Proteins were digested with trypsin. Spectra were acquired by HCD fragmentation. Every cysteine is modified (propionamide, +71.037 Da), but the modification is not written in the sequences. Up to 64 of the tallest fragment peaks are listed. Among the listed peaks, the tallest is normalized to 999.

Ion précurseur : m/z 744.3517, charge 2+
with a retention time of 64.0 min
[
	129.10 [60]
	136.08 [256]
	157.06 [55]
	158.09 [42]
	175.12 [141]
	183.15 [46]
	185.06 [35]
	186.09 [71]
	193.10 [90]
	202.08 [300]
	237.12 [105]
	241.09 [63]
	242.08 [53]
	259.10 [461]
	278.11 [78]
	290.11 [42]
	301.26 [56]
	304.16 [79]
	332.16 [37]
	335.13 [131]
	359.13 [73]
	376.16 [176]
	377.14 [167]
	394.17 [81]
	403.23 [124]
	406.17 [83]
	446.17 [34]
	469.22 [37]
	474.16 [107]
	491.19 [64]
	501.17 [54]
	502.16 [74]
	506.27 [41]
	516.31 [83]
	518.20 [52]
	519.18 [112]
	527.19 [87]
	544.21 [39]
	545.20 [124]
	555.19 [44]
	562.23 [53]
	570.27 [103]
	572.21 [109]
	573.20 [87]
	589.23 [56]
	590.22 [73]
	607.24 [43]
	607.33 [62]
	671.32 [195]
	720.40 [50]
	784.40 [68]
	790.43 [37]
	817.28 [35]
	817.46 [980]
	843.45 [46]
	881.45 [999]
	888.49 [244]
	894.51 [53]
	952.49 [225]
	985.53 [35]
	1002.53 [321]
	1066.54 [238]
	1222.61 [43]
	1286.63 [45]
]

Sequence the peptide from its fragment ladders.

The precursor sits at m/z 744.3517 with charge 2+, so the neutral mass is 1486.689 Da.

The y ions, taken from the C-terminus, build up from water plus a proton (19.018):
y1 175.12: +156.10 = R
y3 469.22: +294.10 = maybe F + M(+15.99), or M + Y; order not shown
y4 570.27: +101.05 = T
y5 671.32: +101.05 = T
y6 784.40: +113.08 = L/I
y7 881.45: +97.05 = P
y8 952.49: +71.04 = A
y9 1066.54: +114.05 = N
y11 1286.63: +220.09 = maybe G + Y; order not shown
Delta mass, final y ion to intact peptide (MH+): 201.07 = maybe N + S; order not shown

b ions read from the N-terminal end; the starting point is a proton (1.007):
b2 202.08: +201.07 = maybe N + S; order not shown
b3 259.10: +57.02 = G
b ion 607.24: +348.14 = residues not identified by this step

Across the two ladders, b 259.10 to the complement of y 1066.54: 163.06 = Y

Sequence with mass gaps: <201.07>GYNAPLTT<294.10>R. L is written for L/I.

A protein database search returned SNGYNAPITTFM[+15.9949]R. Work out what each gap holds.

Gap 201.07 -> SN (201.075)
Gap 294.10 -> FM[+15.9949] (294.104)
The whole peptide comes to 1486.687 Da, against 1486.689 measured.

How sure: almost certain
Fragment annotation: y1 at 175.12; y3 at 469.22; y4 at 570.27; y5 at 671.32; y6 at 784.40; y7 at 881.45; y8 at 952.49; y9 at 1066.54; y11 at 1286.63; b2 at 202.08; b3 at 259.10; b6 at 607.24; y1-17 at 158.09; y4-64 at 506.27; y7-64 at 817.46; y8-64 at 888.49; y9-64 at 1002.53; b2-17 at 185.06; b3-18 at 241.09; b3-17 at 242.08; b5-18 at 518.20; b5-17 at 519.18; b6-18 at 589.23; b6-17 at 590.22; int NA at 186.09; int YN at 278.11; int NGY at 335.13; int GYNA at 406.17; imm Y at 136.08